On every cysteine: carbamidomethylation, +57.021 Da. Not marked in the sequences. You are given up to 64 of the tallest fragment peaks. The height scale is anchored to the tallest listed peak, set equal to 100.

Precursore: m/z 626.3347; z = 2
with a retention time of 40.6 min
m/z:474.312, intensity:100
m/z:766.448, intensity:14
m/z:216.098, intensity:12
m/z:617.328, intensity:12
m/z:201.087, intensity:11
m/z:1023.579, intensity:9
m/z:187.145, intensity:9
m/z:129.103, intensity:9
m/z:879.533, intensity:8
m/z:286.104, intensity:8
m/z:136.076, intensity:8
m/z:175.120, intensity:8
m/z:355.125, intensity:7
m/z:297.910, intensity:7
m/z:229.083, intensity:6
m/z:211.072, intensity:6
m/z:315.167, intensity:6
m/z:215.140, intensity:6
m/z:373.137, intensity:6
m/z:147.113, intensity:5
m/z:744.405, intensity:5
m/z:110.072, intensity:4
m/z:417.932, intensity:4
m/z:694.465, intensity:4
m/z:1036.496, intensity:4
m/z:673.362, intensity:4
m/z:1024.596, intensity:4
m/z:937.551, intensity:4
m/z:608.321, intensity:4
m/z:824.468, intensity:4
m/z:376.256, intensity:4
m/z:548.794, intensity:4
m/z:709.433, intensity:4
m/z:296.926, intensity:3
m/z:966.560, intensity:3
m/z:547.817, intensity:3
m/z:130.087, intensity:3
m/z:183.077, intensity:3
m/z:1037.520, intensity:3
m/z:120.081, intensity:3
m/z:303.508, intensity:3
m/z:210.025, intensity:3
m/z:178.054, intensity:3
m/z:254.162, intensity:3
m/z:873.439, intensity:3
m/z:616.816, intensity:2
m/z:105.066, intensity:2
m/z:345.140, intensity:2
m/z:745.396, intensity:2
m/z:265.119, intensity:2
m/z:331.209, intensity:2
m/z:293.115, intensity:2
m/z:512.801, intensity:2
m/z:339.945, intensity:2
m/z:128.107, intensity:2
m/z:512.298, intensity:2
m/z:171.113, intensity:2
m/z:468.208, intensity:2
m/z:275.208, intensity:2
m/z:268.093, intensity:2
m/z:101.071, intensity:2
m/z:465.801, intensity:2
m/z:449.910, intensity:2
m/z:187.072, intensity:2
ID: [Acetyl]-DAGSLGGYITKK (80%)
Assignments:
* 147.113 = y1
* 275.208 = y2
* 376.256 = y3
* 709.433 = y6
* 766.448 = y7
* 879.533 = y8
* 966.560 = y9
* 1023.579 = y10
* 512.298 = y10 2+
* 547.817 = y11 2+
* 229.083 = b2
* 286.104 = b3
* 373.137 = b4
* 129.103 = y1-H2O
* 130.087 = y1-NH3
* 211.072 = b2-H2O
* 268.093 = b3-H2O
* 355.125 = b4-H2O
* 468.208 = b5-H2O
* 201.087 = a2
* 345.140 = a4
* 617.328 = prec-H2O 2+
* 216.098 = internal AGS
* 315.167 = internal GSLG
* 136.076 = Imm-Y
* 512.801 = y10 2+ isotope

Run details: Species sampled: Cohnella sp. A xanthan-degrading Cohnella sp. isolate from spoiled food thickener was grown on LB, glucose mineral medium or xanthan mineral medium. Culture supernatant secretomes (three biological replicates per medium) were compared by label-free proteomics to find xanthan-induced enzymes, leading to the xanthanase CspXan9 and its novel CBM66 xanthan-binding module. Conditions of this sample: strain: 56 VKM B-36720; genome: JAZDQE000000000; material: culture supernatant (secretome); extract: in-gel tryptic digest. The protease used was trypsin. The measurements used Q Exactive HF as the mass spectrometer and HCD for fragmentation.